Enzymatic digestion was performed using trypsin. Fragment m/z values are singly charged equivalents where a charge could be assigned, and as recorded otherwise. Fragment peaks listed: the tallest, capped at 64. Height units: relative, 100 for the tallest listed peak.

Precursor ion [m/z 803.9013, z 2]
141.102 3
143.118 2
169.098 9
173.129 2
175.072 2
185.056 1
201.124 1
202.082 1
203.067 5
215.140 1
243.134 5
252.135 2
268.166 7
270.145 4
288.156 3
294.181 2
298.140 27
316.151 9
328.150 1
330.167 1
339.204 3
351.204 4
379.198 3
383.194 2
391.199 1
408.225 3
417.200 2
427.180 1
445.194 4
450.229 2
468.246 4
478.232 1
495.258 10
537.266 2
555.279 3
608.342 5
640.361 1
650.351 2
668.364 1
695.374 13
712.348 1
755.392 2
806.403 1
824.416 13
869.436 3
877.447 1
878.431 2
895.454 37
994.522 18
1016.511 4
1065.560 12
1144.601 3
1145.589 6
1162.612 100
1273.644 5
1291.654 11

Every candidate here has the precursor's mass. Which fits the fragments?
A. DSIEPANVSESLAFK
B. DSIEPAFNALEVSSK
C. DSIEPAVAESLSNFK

Candidate C.

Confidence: almost certain, 99%
Peak annotations:
1162.612 → y11
895.454 → y8
298.140 → b3-H2O
994.522 → y9
824.416 → y7
695.374 → y6
1065.560 → y10
1291.654 → y12
495.258 → y4
169.098 → internal-PA
316.151 → b3
268.166 → internal-PAV
1145.589 → y11-NH3
203.067 → b2
243.134 → internal-IE
1273.644 → y12-H2O
608.342 → y5
445.194 → b4
468.246 → internal-PAVAE
408.225 → y3
141.102 → internal-PA-CO
1144.601 → y11-H2O
555.279 → internal-PAVAES
288.156 → a3
339.204 → internal-PAVA
294.181 → y2
878.431 → y8-NH3
175.072 → a2
173.129 → internal-SI-CO
417.200 → a4
478.232 → y4-NH3
201.124 → internal-SI
806.403 → y7-H2O
185.056 → b2-H2O
215.140 → internal-IE-CO
877.447 → y8-H2O
391.199 → y3-NH3
712.348 → b7
202.082 → internal-SN
427.180 → b4-H2O
330.167 → internal-SIE